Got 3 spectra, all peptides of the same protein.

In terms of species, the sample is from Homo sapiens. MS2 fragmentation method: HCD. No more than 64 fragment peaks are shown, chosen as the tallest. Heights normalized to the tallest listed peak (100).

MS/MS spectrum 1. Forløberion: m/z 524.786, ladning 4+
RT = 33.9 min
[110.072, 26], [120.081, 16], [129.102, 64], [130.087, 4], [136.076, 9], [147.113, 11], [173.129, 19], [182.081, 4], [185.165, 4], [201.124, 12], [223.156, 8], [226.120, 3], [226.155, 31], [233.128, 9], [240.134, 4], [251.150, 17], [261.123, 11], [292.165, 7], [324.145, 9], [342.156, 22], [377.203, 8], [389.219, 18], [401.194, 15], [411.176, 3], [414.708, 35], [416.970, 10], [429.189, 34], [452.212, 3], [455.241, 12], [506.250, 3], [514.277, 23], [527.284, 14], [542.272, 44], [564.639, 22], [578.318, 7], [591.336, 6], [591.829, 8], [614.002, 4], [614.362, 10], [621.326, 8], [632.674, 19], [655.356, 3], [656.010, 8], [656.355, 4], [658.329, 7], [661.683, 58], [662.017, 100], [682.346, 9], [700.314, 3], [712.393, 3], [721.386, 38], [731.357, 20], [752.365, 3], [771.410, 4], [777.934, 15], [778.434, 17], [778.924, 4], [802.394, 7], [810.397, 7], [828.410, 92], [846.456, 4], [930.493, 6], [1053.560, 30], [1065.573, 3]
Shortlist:
1. ISGFHLPYKPKPPQETEK, 0.99
Annotation:
110.07  Imm-H
120.08  Imm-F
129.10  y1-H2O
130.09  y1-NH3
136.08  Imm-Y
147.11  y1
173.13  a2
201.12  b2
223.16  int(HL-CO)
226.12  int(PQ)
226.16  int(KP)
233.13  int(PY-CO)
240.13  b3-H2O
251.15  int(HL)
261.12  int(PY)
292.17  int(YK)
342.16  int(GFH)
377.20  y3
389.22  int(PYK)
414.71  y7 2+
429.19  int(SGFH)
452.21  int(PPQE)
455.24  int(GFHL)
506.25  y4
514.28  a5
527.28  y9 2+
542.27  b5
564.64  y14 3+
591.34  y10 2+
614.36  int(PYKPK)
632.67  y16 3+
655.36  b6
661.68  y17 3+
662.02  y17 3+ 13C
721.39  y12 2+
731.36  y6
777.93  y13 2+
778.43  y13 2+ 13C
810.40  y7-H2O
828.41  y7
846.46  y14 2+
1053.56  y9

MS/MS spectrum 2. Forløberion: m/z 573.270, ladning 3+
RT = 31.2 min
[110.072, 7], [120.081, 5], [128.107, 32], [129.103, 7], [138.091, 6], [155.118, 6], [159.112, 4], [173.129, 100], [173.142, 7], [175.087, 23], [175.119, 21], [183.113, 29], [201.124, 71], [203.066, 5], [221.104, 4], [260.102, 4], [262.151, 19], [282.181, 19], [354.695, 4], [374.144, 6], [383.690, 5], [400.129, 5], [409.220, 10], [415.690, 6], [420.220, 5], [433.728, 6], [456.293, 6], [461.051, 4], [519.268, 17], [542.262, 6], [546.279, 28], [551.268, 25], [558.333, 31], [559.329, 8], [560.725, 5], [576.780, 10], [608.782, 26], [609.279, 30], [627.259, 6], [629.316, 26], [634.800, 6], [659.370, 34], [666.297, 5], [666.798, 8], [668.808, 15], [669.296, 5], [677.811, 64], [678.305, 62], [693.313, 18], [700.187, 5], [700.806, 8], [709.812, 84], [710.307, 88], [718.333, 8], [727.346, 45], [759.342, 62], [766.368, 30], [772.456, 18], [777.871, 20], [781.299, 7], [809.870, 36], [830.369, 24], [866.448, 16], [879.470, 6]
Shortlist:
1. VTVSDDGTLHM[Oxidation]HFSR, 0.99
Annotation:
110.07  Imm-H
120.08  Imm-F
173.13  a2
175.12  y1
183.11  b2-H2O
201.12  b2
203.07  int(SD)
262.15  y2
282.18  b3-H2O
383.69  y6-CH4SO 2+
409.22  y3
415.69  y6 2+
519.27  y9-CH4SO 2+
542.26  y9-H2O 2+
546.28  y4
551.27  y9 2+
576.78  y10-CH4SO 2+
608.78  y10 2+
609.28  y10 2+ 13C
629.32  y5-CH4SO
666.30  y11 2+
666.80  y11 2+ 13C
677.81  y12-CH4SO 2+
693.31  y5
700.81  y12-H2O 2+
709.81  y12 2+
710.31  y12 2+ 13C
727.35  y13-CH4SO 2+
759.34  y13 2+
777.87  y14-CH4SO 2+
809.87  y14 2+
830.37  y6

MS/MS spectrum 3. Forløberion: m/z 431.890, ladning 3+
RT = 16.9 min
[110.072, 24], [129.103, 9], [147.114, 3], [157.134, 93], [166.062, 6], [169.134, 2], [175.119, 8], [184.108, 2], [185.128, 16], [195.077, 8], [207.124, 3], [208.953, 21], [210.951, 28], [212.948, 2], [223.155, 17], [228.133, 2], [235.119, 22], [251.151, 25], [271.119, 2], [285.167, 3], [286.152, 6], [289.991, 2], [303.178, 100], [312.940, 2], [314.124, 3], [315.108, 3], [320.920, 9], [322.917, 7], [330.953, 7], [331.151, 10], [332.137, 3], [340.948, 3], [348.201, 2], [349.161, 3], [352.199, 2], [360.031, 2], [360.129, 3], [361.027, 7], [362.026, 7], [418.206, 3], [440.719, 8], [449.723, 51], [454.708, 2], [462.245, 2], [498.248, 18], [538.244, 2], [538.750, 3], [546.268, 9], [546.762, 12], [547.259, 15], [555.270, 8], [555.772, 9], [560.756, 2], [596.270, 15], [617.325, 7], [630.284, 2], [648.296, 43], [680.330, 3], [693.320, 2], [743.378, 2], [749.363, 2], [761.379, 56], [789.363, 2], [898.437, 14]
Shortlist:
1. AINPHLTEDQR, 0.99
Annotation:
110.07  Imm-H
157.13  a2
175.12  y1
185.13  b2
207.12  int(PH-CO)
223.16  int(HL-CO)
228.13  int(IN)
235.12  int(PH)
251.15  int(HL)
285.17  y2-H2O
286.15  y2-NH3
303.18  y2
348.20  int(PHL)
349.16  int(NPH)
352.20  int(HLT)
418.21  y3
440.72  y7-H2O 2+
449.72  y7 2+
462.25  int(INPH)
498.25  y8 2+
546.27  y9-H2O 2+
546.76  y9-NH3 2+
547.26  y9-NH3 2+ 13C
555.27  y9 2+
555.77  y9 2+ 13C
630.28  y5-H2O
648.30  y5
693.32  int(PHLTED)
761.38  y6
898.44  y7

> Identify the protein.
RNA-binding protein NOB1 (NOB1, Q9ULX3).

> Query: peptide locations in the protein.
ISGFHLPYKPKPPQETEK (125-142), VTVSDDGTLHMHFSR (298-312), AINPHLTEDQR (335-345).

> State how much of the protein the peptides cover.
44 of 412 residues, which is 11%.